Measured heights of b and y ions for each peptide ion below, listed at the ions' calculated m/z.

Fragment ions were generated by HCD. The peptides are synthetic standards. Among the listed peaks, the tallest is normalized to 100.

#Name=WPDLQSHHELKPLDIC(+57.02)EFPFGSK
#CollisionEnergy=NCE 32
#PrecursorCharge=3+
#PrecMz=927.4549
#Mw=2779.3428
(147.113,12) "y1"
(234.145,9) "y2"
(284.139,6) "b2"
(291.166,26) "y3"
(399.166,9) "b3"
(438.235,9) "y4"
(512.250,11) "b4"
(535.287,100) "y5"
(565.754,14) "b9++"
(622.296,11) "b10++"
(682.356,30) "y6"
(686.344,22) "b11++"
(705.342,27) "y12++"
(727.341,5) "b6"
(734.870,6) "b12++"
(769.390,15) "y13++"
(811.398,15) "y7"
(848.926,9) "b14++"
(864.400,12) "b7"
(958.982,6) "y16++"
(971.429,35) "y8"
(1001.459,5) "b8"
(1071.028,6) "y18++"
(1084.513,22) "y9"
(1130.501,5) "b9"
(1199.540,26) "y10"
(1243.585,15) "b10"
(1245.599,6) "b20++"
(1249.113,7) "y21++"
(1297.639,10) "y22++"
(1312.624,10) "y11"
(1371.680,8) "b11"
(1409.677,59) "y12"
(1537.772,9) "y13"
//

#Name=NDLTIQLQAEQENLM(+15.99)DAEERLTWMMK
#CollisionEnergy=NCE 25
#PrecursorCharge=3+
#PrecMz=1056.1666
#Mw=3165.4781
(230.077,42) "b2"
(343.161,53) "b3"
(444.209,56) "b4"
(557.293,13) "b5"
(685.352,16) "b6"
(798.436,13) "b7"
(835.391,7) "y13++"
(892.412,7) "y14++"
(956.934,13) "y15++"
(1020.963,11) "y16++"
(1085.484,40) "y17++"
(1121.003,89) "y18++"
(1185.032,82) "y19++"
(1241.574,100) "y20++"
(1305.604,93) "y21++"
(1362.146,73) "y22++"
(1412.669,44) "y23++"
(1469.211,7) "y24++"
//

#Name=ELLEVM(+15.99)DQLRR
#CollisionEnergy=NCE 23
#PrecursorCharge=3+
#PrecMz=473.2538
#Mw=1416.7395
(243.134,16) "b2"
(286.685,3) "y4++"
(344.198,3) "y5++"
(417.716,22) "y6++"
(467.250,79) "y7++"
(531.772,100) "y8++"
(588.314,75) "y9++"
(644.856,2) "y10++"
//

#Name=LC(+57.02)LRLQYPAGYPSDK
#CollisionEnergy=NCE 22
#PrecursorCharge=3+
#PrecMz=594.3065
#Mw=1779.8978
(274.122,14) "b2"
(392.729,19) "b6++"
(417.703,100) "y8++"
(446.225,10) "y4"
(474.260,47) "b7++"
(499.235,17) "y9++"
(522.787,10) "b8++"
(543.307,2) "b4"
(558.305,12) "b9++"
(586.816,3) "b10++"
(609.288,3) "y5"
(656.391,1) "b5"
(666.309,22) "y6"
(668.348,4) "b11++"
(697.857,8) "y12++"
(737.346,16) "y7"
(754.399,52) "y13++"
(784.450,24) "b6"
(834.399,100) "y8"
(947.513,54) "b7"
(997.463,9) "y9"
//

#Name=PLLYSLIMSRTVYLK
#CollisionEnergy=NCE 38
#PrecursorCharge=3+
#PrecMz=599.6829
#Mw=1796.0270
(147.113,43) "y1"
(211.144,100) "b2"
(260.197,24) "y2"
(324.228,21) "b3"
(390.242,3) "y6++"
(423.260,13) "y3"
(487.292,3) "b4"
(499.279,2) "y8++"
(522.329,2) "y4"
(555.821,4) "y9++"
(574.324,3) "b5"
(587.836,2) "b10++"
(612.363,5) "y10++"
(623.376,3) "y5"
(638.360,3) "b11++"
(655.879,11) "y11++"
(687.408,2) "b6"
(737.410,12) "y12++"
(779.477,2) "y6"
(793.952,7) "y13++"
(850.494,3) "y14++"
(866.509,16) "y7"
(997.550,39) "y8"
(1110.634,30) "y9"
(1223.718,11) "y10"
(1310.750,28) "y11"
(1473.813,8) "y12"
//

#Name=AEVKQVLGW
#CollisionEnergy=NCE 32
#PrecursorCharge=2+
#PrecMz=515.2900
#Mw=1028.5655
(201.087,35) "b2"
(205.097,70) "y1"
(262.119,100) "y2"
(300.155,6) "b3"
(328.192,1) "b6++"
(375.203,6) "y3"
(413.245,3) "b8++"
(428.250,6) "b4"
(556.309,20) "b5"
(602.330,3) "y5"
(655.377,39) "b6"
(730.425,18) "y6"
(768.461,20) "b7"
(825.483,13) "b8"
(829.493,19) "y7"
//

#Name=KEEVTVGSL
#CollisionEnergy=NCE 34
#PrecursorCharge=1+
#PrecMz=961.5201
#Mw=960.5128
(132.102,5) "y1"
(219.134,11) "y2"
(258.145,68) "b2"
(276.155,17) "y3"
(375.224,11) "y4"
(387.187,53) "b3"
(476.271,8) "y5"
(486.256,100) "b4"
(587.304,86) "b5"
(686.372,81) "b6"
(743.393,19) "b7"
(830.425,25) "b8"
//

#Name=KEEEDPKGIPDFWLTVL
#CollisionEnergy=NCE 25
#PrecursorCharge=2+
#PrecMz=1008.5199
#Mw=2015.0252
(231.170,4) "y2"
(258.145,1) "b2"
(332.218,4) "y3"
(387.187,2) "b3"
(445.302,4) "y4"
(516.230,4) "b4"
(631.257,67) "b5"
(693.333,2) "b12++"
(778.450,3) "y6"
(786.372,19) "b13++"
(842.914,55) "b14++"
(856.405,7) "b7"
(879.951,3) "y15++"
(893.438,71) "b15++"
(913.426,2) "b8"
(942.973,100) "b16++"
(990.529,20) "y8"
(1026.510,39) "b9"
(1238.590,5) "b11"
(1385.783,11) "y12"
//

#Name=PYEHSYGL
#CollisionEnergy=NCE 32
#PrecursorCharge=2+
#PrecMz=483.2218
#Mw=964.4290
(132.102,88) "y1"
(189.123,93) "y2"
(261.123,29) "b2"
(264.116,55) "b4++"
(307.632,87) "b5++"
(352.187,15) "y3"
(389.164,18) "b6++"
(390.166,43) "b3"
(417.674,28) "b7++"
(439.219,7) "y4"
(527.225,53) "b4"
(576.278,41) "y5"
(614.257,100) "b5"
(705.320,22) "y6"
(777.320,11) "b6"
(834.342,39) "b7"
(868.384,57) "y7"
//

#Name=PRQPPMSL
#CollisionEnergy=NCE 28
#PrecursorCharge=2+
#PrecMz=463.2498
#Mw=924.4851
(132.102,29) "y1"
(219.134,70) "y2"
(240.140,29) "b4++"
(254.161,15) "b2"
(288.666,46) "b5++"
(350.174,2) "y3"
(354.187,12) "b6++"
(382.220,25) "b3"
(397.703,27) "b7++"
(447.227,8) "y4"
(479.272,8) "b4"
(544.280,15) "y5"
(707.366,100) "b6"
(794.398,28) "b7"
(828.440,3) "y7"
//